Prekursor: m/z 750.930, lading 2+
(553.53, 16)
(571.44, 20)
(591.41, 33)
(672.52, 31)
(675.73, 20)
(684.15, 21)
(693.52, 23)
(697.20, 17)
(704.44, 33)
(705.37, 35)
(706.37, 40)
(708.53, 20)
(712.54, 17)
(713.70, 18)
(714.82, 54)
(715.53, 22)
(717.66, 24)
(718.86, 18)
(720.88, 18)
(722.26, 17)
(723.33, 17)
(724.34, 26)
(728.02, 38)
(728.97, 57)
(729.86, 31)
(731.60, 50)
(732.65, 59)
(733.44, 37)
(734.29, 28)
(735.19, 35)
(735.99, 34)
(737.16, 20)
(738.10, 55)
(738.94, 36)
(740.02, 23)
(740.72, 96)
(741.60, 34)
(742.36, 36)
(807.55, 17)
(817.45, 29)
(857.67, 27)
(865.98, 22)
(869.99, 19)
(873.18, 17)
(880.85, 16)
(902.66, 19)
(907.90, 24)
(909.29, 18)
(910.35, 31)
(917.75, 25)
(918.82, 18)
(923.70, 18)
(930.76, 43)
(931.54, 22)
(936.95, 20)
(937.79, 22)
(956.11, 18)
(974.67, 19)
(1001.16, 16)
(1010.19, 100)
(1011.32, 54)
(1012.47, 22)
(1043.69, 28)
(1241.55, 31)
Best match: DVDKILLISEDLK, 0.90
Mods: none | Chemical formula: C67H117N15O23 | Monoisotopic mass: 1499.8447 Da | Bond coverage: 7 of 12 | Source protein: Peptidyl-prolyl cis-trans isomerase D (Ppid, Q9CR16) | Protein positions: 215-227 | Species: Mus musculus
Ions assigned: y5 (591.41), y6 (704.44), y7 (817.45), y8 (930.76), y9 (1043.69), y12++ (693.52), b5 (571.44), b11 (1241.55), parent-H2O++ (742.36)

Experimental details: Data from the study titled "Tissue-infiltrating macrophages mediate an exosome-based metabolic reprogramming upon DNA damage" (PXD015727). Sampled organism(s): Mus musculus. Experimental condition: run type: fraction series; material: bone marrow-derived macrophage conditioned medium; medium: serum-free medium; time: 24 hours culture; extract: SDS-PAGE gel slices, in-gel trypsin digest. Digestion: trypsin. The mass spectrometer was LTQ Orbitrap. Fragment m/z values are accurate only to about 0.5.